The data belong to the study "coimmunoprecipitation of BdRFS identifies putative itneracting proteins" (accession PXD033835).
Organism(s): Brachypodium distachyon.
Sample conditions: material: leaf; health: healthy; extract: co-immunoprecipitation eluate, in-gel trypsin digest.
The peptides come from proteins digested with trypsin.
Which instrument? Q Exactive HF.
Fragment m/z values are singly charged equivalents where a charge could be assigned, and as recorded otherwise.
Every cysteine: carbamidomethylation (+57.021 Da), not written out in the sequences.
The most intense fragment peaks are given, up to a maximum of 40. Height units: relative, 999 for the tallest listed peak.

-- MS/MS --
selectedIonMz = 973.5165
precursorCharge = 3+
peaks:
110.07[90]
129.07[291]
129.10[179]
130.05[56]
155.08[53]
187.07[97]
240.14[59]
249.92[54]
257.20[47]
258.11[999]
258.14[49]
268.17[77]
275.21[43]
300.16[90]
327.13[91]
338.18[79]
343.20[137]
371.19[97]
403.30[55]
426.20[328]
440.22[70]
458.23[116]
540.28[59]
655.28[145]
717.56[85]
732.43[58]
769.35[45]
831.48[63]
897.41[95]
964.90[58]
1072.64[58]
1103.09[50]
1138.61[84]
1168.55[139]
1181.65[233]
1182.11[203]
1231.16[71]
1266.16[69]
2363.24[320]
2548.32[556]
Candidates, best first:
1) AGEISVSAEEEFNIEKLQLVEAEKKK (fairly high, 90%)
Modified residues: none
Elemental formula: C128H212N32O45
Theoretical neutral mass: 2917.5284 Da
Matched intensity: 45%
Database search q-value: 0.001
Protein: Vacuolar ATP synthase subunit E (LOC100841638, A0A0Q3GCU2)
Protein positions: 25-50
Organism: Brachypodium distachyon
Measured neutral mass: 2917.528 Da
Explained peaks: 258.11 (b3) | 129.07 (b2) | 129.10 (y1-H2O) | 343.20 (a4) | 458.23 (b5) | 371.19 (b4) | 187.07 (GE internal) | 300.16 (GEI internal) | 1231.16 (y21++) | 440.22 (b5-H2O) | 1266.16 (y22-NH3++) | 732.43 (y6) | 1072.64 (y9) | 403.30 (y3) | 257.20 (y2-H2O) | 275.21 (y2)